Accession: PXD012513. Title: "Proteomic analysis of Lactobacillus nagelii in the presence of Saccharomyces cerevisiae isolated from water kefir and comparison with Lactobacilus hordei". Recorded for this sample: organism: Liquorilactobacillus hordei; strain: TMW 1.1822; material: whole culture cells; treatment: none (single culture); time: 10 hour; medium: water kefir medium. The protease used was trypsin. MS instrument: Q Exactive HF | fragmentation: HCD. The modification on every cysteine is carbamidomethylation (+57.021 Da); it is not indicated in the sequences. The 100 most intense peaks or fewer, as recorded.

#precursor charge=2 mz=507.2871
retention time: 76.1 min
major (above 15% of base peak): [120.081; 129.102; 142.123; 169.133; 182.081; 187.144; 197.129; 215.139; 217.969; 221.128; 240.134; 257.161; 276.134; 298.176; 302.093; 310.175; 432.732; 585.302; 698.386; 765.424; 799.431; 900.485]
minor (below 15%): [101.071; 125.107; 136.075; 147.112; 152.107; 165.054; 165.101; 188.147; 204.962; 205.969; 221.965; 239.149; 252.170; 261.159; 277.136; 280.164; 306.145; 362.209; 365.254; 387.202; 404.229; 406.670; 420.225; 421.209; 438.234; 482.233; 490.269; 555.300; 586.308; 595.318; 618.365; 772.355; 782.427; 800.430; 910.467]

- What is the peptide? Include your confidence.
  #1 LTTLFQKY, 0.99

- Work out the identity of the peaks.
  101.071 Imm-Q; 120.081 Imm-F; 136.075 Imm-Y; 182.081 y1; 187.144 a2; 188.147 a2 13C; 197.129 b2-H2O; 215.139 b2; 257.161 int. QK; 261.159 int. LF; 276.134 int. FQ; 277.136 int. FQ 13C; 298.176 b3-H2O; 310.175 y2; 362.209 int. TLF; 404.229 int. FQK; 420.225 y3-H2O; 421.209 y3-NH3; 438.234 y3; 490.269 int. TLFQ; 585.302 y4; 586.308 y4 13C; 698.386 y5; 799.431 y6; 800.430 y6 13C; 900.485 y7

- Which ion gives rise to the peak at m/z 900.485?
  The peak at m/z 900.485 comes from y7, that is, the last 7 residues (TTLFQKY), charge 1+.

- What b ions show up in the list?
  b2.